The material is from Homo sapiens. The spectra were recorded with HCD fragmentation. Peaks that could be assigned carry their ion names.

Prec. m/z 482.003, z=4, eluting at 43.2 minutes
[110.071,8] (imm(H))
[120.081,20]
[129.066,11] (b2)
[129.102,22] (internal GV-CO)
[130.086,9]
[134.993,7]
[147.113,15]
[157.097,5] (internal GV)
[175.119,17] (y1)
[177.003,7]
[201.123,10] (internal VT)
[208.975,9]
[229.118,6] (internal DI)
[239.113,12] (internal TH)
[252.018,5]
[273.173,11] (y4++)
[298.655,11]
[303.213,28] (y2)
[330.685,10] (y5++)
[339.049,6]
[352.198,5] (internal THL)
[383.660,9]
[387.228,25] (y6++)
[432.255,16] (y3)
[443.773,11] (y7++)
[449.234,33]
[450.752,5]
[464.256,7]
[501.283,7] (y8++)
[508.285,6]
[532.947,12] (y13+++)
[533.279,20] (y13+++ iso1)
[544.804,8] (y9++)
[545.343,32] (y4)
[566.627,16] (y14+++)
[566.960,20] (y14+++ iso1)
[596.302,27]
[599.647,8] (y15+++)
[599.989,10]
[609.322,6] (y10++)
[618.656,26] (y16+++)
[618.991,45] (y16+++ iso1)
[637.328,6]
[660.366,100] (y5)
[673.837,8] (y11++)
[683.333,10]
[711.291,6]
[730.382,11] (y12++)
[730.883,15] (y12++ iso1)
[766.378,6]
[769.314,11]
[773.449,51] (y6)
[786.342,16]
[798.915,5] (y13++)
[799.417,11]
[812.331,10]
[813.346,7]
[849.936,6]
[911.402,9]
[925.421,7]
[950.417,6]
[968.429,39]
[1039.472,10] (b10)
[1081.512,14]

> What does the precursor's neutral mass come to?
Using (m/z − 1.00728) × 4, the mass is 1923.983 Da.

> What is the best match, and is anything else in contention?
* AGVTHLEESDIIDLEKR | 0.99

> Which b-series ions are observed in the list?
b2 and b10.

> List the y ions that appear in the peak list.
y1, y2, y3, y4, y5, y6, y7, y8, y9, y10, y11, y12, y13, y14, y15 and y16.

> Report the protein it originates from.
Ubiquitin carboxyl-terminal hydrolase 32 (USP32, Q8NFA0), residues 186 to 202.

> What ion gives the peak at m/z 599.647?
Identity of m/z 599.647: y15+++ - the last 15 residues (VTHLEESDIIDLEKR), charge 3+.